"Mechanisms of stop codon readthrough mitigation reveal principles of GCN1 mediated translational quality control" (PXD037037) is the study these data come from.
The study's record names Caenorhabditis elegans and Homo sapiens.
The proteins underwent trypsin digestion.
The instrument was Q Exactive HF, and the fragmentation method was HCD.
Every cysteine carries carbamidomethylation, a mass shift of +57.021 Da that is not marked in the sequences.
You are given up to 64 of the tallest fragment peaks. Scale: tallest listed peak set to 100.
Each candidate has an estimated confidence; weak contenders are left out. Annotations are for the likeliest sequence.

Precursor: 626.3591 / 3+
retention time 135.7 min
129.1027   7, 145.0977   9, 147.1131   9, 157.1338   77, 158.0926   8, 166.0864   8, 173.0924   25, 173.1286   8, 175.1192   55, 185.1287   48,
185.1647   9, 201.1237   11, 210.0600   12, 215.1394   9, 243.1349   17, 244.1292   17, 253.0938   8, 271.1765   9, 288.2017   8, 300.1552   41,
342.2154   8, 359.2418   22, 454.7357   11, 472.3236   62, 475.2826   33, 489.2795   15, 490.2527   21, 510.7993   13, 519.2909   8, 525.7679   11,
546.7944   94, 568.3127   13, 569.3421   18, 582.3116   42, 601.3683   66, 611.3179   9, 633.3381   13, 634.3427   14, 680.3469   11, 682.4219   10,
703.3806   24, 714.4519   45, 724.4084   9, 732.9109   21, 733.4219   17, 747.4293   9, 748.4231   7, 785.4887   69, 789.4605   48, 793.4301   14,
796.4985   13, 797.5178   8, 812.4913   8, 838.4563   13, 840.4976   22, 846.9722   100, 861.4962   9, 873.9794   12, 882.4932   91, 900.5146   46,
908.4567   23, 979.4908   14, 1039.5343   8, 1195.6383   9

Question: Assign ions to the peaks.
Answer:
ion	m/z
y1 +R	175.1192
y2 +I	288.2017
y3 +A	359.2418
y4 +I	472.3236
y5 +E	601.3683
y6 +L	714.4519
y7 +A	785.4887
y8 +D	900.5146
y9 2+ +H	519.2909
y11 +GT	1195.6383
y13 2+ +LR	732.9109
y14 2+ +L	789.4605
y15 2+ +D	846.9722
y16 2+ +A	882.4932
b2 +LA	185.1287
b3 +D	300.1552
b6 +LLR	682.4219
b8 +GT	840.4976
b9 2+ +H	489.2795
b10 2+ +D	546.7944
b11 2+ +A	582.3116
b13 2+ +LE	703.3806
y1-NH3	158.0926
y2-NH3	271.1765
y3-NH3	342.2154
y13-NH3 2+	724.4084
y15-NH3 2+	838.4563
y16-NH3 2+	873.9794
a2	157.1338
internal LE-CO	215.1394
internal LE	243.1349
internal HD	253.0938

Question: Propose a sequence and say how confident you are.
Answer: LADLLRGTHDALEIAIR (99%)